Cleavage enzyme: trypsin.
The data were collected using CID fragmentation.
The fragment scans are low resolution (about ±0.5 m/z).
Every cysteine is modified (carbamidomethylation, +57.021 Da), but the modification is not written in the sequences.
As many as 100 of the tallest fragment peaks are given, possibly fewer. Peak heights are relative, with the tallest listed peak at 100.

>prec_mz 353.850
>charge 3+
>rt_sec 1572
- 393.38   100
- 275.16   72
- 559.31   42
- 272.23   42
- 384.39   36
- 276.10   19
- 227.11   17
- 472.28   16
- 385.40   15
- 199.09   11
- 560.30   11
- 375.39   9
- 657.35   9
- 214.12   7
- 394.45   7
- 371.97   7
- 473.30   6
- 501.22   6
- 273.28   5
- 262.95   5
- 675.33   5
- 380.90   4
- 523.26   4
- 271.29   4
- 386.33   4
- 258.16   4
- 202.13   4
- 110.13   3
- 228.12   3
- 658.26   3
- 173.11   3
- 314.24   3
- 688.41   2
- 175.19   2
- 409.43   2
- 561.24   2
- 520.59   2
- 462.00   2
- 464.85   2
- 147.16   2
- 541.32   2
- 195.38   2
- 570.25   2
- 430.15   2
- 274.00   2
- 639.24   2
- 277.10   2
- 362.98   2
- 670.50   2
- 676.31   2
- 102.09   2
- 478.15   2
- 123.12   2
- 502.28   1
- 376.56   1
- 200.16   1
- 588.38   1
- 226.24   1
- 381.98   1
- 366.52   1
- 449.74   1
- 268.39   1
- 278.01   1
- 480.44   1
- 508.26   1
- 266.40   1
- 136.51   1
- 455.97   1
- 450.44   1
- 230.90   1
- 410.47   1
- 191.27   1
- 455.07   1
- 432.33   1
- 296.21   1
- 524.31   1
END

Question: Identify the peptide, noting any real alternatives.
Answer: HHPESSIPR, 99%

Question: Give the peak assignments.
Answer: y1 = 175.19, y2 = 272.23, y4 = 472.28, y5 = 559.31, y6 = 688.41, y7²⁺ = 393.38, y8²⁺ = 462.00, b2 = 275.16, b4 = 501.22, b6 = 675.33, y7-H2O²⁺ = 384.39, b6-H2O = 657.35, y4 13C = 473.30, b4 13C = 502.28, y5 13C = 560.30, b6-H2O 13C = 658.26, b6 13C = 676.31

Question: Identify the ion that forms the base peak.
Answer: The peak at m/z 393.38 is assigned to y7²⁺, which represents the last 7 residues (PESSIPR), charge 2+.